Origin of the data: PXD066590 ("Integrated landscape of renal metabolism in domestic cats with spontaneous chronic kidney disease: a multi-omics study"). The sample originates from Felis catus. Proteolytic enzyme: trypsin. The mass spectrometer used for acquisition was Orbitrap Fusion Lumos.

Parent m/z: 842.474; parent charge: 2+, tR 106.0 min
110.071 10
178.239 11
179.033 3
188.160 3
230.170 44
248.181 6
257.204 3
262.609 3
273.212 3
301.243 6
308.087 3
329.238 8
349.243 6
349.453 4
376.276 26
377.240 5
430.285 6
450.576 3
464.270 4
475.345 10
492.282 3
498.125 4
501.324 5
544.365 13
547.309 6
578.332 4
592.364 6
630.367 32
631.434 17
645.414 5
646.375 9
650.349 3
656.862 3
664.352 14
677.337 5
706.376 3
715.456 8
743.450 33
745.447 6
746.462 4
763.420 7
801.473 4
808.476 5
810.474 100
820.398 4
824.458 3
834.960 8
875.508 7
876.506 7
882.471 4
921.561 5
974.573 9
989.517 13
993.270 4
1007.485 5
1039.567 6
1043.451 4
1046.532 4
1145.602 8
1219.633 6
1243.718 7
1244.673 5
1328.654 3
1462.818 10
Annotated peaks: 376.28 = y1 +K[+229.1629]; 475.35 = y2 +V; 631.43 = y4 +GV; 746.46 = y5 +D; 875.51 = y6 +E; 974.57 = y7 +V; 377.24 = b1 +[+229.1629]-F; 464.27 = b2 +S; 1243.72 = y10-CH4SO; 547.31 = b3-CH4SO; 646.38 = b4-CH4SO; 745.45 = b5-CH4SO; 989.52 = b7-CH4SO; 1046.53 = b8-CH4SO; 1145.60 = b9-CH4SO; 1244.67 = b10-CH4SO; 349.24 = a1; 810.47 = precursor-CH4SO 2+; 230.17 = cleaved tag
First choice: [+229.1629]-FSM[+15.9949]VVEDGVVK[+229.1629]
Probability: 90%
Also possible: -
Mods: a TMT 6/10/11-plex tag on the N-terminus, oxidation on M3 and a TMT 6/10/11-plex tag on K11; Theoretical neutral mass: 1682.9319 Da; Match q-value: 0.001; Measured neutral mass: 1682.933 Da; Order taken from the database: M3-V4, G8-V9
Apparently also in the isolation window: [+229.1629]-VYGDVIYTPAK[+229.1629], 2+, precursor 842.49. Ions: 544.37 = y3; 645.41 = y4; 664.35 = b4; 763.42 = b5; 808.48 = y5; 876.51 = b6; 921.56 = y6; 1039.57 = b7